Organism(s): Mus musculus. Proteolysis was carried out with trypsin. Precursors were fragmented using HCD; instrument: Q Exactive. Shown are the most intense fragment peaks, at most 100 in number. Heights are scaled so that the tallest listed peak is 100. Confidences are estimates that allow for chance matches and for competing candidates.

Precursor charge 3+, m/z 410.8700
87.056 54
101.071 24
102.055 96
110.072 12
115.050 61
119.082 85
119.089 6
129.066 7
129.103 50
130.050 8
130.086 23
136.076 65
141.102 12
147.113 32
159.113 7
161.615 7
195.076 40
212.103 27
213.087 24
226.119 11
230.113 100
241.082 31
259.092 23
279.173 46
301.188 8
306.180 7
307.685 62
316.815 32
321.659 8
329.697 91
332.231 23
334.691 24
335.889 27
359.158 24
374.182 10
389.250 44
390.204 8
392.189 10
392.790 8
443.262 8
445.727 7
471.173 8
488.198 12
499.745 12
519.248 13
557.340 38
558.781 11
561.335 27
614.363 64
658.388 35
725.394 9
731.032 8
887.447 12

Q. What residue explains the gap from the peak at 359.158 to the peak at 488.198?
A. The spacing of 129.040 matches glutamate (E), whose residue mass is 129.043.

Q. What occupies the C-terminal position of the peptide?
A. K, that is, lysine.

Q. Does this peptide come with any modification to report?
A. Yes. To report: a diglycine remnant of ubiquitin on K8.

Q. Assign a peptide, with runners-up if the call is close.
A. {"TQEEEPQK[GG]K": 0.99}

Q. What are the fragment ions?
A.
  101.07 imm Q
  102.06 imm E
  129.10 y_1-H2O
  130.09 y_1-NH3
  147.11 y_1
  212.10 b_2-H2O
  213.09 b_2-NH3
  230.11 b_2
  307.69 y_4^2
  359.16 b_3
  389.25 y_2
  471.17 b_4-NH3
  488.20 b_4
  614.36 y_4
  725.39 y_5-H2O

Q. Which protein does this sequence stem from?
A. Intersectin-2 (Itsn2, Q9Z0R6), residues 351 to 359 (shared; other genes: 1).

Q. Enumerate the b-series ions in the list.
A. b2, b3 and b4.

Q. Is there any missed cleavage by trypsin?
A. None were missed.